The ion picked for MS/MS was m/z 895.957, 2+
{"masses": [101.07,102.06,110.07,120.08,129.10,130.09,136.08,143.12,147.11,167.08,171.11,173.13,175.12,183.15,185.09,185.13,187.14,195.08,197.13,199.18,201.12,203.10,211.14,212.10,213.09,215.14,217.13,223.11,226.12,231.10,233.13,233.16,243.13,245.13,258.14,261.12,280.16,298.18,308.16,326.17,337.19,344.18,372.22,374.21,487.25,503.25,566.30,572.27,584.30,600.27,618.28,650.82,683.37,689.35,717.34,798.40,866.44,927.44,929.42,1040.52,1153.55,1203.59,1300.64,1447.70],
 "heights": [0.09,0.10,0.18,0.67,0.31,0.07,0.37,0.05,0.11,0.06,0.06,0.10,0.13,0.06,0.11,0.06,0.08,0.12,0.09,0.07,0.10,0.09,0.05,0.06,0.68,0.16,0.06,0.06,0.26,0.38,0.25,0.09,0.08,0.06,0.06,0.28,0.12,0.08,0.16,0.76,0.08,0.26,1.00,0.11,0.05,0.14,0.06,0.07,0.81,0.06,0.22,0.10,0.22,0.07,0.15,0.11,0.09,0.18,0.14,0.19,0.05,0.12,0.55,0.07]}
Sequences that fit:
1) ETIFPYLEDVPDPQK	0.90
Modifications: none; Molecular formula: C83H123N17O27; Observed mass: 1789.899 Da; Order not shown by the fragments: E1-T2, P13-Q14
Peak labels: imm Q 101.07 | a1 102.06 | imm F 120.08 | y1-H2O 129.10 | y1-NH3 130.09 | imm Y 136.08 | y1 147.11 | int. TI-CO 187.14 | int. VP 197.13 | a2 203.10 | b2-H2O 213.09 | int. TI 215.14 | int. FP-CO 217.13 | int. PQ 226.12 | b2 231.10 | int. PY-CO 233.13 | int. LE 243.13 | int. FP 245.13 | y2-NH3 258.14 | int. PY 261.12 | b3-H2O 326.17 | b3 344.18 | y3 372.22 | int. PYL 374.21 | y4 487.25 | int. PYLE 503.25 | y5-H2O 566.30 | y5 584.30 | int. PYLED 618.28 | y11++ 650.82 | y6 683.37 | int. PYLEDV 717.34 | y7 798.40 | y8 927.44 | y9 1040.52 | y10 1203.59 | y11 1300.64 | y12 1447.70

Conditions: The sample comes from Sus scrofa domesticus. enzyme=trypsin. Acquisition was done on Q Exactive.